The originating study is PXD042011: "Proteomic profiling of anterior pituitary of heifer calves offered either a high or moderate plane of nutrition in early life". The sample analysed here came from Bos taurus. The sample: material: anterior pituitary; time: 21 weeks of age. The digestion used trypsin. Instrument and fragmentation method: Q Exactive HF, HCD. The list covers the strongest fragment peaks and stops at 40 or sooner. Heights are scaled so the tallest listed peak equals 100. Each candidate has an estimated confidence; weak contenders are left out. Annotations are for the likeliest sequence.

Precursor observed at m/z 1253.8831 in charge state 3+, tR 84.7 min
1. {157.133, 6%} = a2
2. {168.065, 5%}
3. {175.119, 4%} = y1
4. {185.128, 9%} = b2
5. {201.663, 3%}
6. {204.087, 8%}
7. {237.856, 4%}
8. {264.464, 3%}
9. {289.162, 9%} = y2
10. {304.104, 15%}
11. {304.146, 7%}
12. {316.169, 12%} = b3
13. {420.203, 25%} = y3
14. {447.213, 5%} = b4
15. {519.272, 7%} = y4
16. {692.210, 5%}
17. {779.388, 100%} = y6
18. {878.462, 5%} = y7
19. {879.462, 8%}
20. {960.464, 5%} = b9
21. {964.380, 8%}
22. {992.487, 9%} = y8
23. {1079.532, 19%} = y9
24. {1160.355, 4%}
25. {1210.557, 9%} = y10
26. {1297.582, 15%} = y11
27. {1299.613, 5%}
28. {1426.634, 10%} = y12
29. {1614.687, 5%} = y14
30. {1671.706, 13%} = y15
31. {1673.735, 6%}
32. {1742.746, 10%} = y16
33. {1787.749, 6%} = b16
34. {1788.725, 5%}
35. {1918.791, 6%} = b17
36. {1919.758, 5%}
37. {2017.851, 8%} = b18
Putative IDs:
- AIMMASQNLMC[Carbamidomethyl]GHQDVMVAGGMESMSNVPYVMNR: 0.99
Formula: C153H251N45O49S8; Intensity explained: 77%; Backbone bonds with an ion: 20 of 33; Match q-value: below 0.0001; Source protein: Acetyl-CoA acetyltransferase, mitochondrial (ACAT1, Q29RZ0); Protein positions: 127-160; Organism: Bos taurus; Observed mass: 3758.627 Da; Order taken from the database: A1-I2, A5-L9, M10-V16, G21-M22, P29-Y30